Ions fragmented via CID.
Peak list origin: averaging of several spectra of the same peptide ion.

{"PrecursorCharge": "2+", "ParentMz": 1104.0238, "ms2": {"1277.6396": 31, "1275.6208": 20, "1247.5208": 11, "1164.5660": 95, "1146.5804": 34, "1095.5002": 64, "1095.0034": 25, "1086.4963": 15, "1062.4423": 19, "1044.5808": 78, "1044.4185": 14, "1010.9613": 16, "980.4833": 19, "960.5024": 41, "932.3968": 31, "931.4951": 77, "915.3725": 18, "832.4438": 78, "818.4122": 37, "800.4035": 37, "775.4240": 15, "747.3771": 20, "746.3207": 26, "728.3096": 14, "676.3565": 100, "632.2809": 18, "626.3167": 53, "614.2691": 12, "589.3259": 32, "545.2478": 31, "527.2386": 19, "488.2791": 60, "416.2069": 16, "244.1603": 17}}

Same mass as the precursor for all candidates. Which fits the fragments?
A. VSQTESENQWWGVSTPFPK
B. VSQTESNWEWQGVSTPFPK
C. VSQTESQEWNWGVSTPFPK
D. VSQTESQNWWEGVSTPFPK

It's B: VSQTESNWEWQGVSTPFPK. Count the b and y ions that match: 10 for A, 16 for B, 10 for C and 10 for D.

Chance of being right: 99%
Fragment matches: 244.1603 -> y(2) | 416.2069 -> b(4) | 488.2791 -> y(4) | 527.2386 -> b(5)-H2O | 545.2478 -> b(5) | 589.3259 -> y(5) | 614.2691 -> b(6)-H2O | 632.2809 -> b(6) | 676.3565 -> y(6) | 728.3096 -> b(7)-H2O | 746.3207 -> b(7) | 775.4240 -> y(7) | 832.4438 -> y(8) | 915.3725 -> b(8)-NH3 | 932.3968 -> b(8) | 960.5024 -> y(9) | 1010.9613 -> y(17) 2+ | 1044.4185 -> b(9)-NH3 | 1095.0034 -> prec-H2O 2+ | 1095.5002 -> prec-NH3 2+ | 1146.5804 -> y(10) | 1247.5208 -> b(10) | 1275.6208 -> y(11)